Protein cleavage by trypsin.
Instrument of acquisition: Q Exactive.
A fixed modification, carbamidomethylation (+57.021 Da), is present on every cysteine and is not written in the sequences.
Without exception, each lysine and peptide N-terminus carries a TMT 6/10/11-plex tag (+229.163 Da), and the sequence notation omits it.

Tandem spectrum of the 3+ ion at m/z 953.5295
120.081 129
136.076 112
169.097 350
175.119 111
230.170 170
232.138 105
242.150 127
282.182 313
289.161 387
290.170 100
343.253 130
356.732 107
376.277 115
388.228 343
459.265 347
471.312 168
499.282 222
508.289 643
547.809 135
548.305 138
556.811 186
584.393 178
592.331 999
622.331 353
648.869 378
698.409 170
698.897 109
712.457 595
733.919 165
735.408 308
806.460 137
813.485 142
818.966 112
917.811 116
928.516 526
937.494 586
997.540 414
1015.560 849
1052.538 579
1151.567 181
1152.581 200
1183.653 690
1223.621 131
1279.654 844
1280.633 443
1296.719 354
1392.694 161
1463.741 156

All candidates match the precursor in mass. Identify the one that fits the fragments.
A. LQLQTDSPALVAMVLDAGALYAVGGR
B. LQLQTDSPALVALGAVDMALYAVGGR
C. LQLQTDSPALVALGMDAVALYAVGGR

B, namely LQLQTDSPALVALGAVDMALYAVGGR. A count of matched b and y ions gives 17 for A, 21 for B and 18 for C.

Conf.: almost certain
Fragment matches: 175.12 y1 | 232.14 y2 | 289.16 y3 | 388.23 y4 | 459.27 y5 | 622.33 y6 | 735.41 y7 | 806.46 y8 | 937.49 y9 | 1052.54 y10 | 1151.57 y11 | 1279.65 y13 | 1463.74 y15 | 343.25 b1 | 471.31 b2 | 584.39 b3 | 712.46 b4 | 928.52 b6 | 1015.56 b7 | 1183.65 b9 | 1296.72 b10 | 997.54 b7-H2O | 169.10 int(PA) | 242.15 int(QL) | 282.18 int(PAL) | 136.08 Imm-Y | 230.17 intact tag